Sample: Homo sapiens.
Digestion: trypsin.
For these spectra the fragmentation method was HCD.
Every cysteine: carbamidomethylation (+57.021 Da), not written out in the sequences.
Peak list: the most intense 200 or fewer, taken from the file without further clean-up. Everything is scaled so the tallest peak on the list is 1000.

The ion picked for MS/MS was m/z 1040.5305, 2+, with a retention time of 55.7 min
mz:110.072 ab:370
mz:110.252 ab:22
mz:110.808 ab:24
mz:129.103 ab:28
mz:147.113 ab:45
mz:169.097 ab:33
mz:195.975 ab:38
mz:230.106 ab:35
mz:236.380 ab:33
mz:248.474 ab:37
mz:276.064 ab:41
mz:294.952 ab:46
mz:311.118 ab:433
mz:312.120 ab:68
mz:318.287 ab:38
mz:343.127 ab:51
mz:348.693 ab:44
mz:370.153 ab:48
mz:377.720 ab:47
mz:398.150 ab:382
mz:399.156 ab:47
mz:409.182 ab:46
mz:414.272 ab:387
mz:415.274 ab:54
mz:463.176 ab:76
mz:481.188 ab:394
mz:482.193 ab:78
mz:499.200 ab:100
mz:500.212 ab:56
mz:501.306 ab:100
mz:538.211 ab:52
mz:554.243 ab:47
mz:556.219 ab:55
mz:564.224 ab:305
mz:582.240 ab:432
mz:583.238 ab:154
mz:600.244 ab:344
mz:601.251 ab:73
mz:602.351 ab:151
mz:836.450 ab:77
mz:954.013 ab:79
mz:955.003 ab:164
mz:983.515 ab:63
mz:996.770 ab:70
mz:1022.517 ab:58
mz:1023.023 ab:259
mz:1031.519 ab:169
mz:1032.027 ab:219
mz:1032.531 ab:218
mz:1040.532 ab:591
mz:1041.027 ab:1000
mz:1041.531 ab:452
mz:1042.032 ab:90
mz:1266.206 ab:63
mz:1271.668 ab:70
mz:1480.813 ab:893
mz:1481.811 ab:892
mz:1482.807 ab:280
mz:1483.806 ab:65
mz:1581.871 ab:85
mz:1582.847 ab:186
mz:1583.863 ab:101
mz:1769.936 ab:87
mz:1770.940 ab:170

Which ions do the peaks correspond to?
147.113 y1 +K
414.272 y4 +PAV
501.306 y5 +S
602.351 y6 +T
836.450 y8 +SF
983.515 y9 +F
1480.813 y14
1581.871 y15 +T
1769.936 y17 +ST
954.013 y18(2+) +H
311.118 b2 +[Acetyl]-MH
398.150 b3 +S
499.200 b4 +T
600.244 b5 +T
129.103 y1-H2O
481.188 b4-H2O
582.240 b5-H2O
370.153 a3
1031.519 prec-H2O(2+)
1040.532 prec(2+)
169.097 int PA
110.072 immonium H
312.120 b2 isotope
399.156 b3 isotope
415.274 y4 isotope
482.193 b4-H2O isotope
583.238 b5-H2O isotope
601.251 b5 isotope
1032.027 prec-H2O(2+) isotope
1032.531 prec-H2O(2+) 2nd isotope
1041.027 prec(2+) isotope
1041.531 prec(2+) 2nd isotope
1042.032 prec(2+) 3rd isotope
1481.811 y14 isotope
1482.807 y14 2nd isotope
1483.806 y14 3rd isotope
1770.940 y17 isotope

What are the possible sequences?
[Acetyl]-MHSTTPISSLFSFTSPAVK
Reliability: very strong, 99%

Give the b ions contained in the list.
b2, b3, b4 and b5.